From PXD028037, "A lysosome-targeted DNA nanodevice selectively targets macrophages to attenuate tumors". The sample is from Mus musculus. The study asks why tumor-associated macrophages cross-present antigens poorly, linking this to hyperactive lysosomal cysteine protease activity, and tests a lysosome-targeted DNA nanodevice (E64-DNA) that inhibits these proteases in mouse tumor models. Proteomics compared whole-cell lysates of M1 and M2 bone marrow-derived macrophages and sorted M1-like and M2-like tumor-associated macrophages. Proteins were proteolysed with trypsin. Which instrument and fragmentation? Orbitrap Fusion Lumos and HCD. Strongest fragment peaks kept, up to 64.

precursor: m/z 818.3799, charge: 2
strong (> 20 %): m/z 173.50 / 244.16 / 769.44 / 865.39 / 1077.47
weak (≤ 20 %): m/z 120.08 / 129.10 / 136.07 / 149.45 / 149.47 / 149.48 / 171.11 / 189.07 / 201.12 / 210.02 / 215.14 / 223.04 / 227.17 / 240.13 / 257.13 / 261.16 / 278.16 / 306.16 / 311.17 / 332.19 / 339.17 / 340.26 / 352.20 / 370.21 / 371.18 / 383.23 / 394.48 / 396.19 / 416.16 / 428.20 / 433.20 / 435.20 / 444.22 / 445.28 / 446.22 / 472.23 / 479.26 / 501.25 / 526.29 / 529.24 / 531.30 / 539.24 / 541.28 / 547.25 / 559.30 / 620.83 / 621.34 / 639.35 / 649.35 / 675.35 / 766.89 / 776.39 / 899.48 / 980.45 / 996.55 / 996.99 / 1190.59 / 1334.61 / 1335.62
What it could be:
  GMIGSLPDPFGEEMR (0.99)
Modifications: none; Elemental formula: C70H110N18O23S2; Monoisotopic mass: 1634.7433 Da; Matched intensity: 40%; Bonds covered: 7 of 14; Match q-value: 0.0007; Source protein: Acid ceramidase (Asah1, Q9WV54); Location: 102-116; Observed mass: 1634.745 Da
Matched peaks:
| m/z | ion |
|---|---|
| 120.08 | imm. F |
| 189.07 | b2 |
| 306.16 | y2 |
| 428.20 | b5-H2O |
| 433.20 | y7++ |
| 435.20 | y3 |
| 446.22 | b5 |
| 531.30 | a6 |
| 539.24 | y9++ |
| 541.28 | b6-H2O |
| 559.30 | b6 |
| 865.39 | y7 |
| 1077.47 | y9 |
| 1334.61 | y12 |
| 1335.62 | y12 M+1 |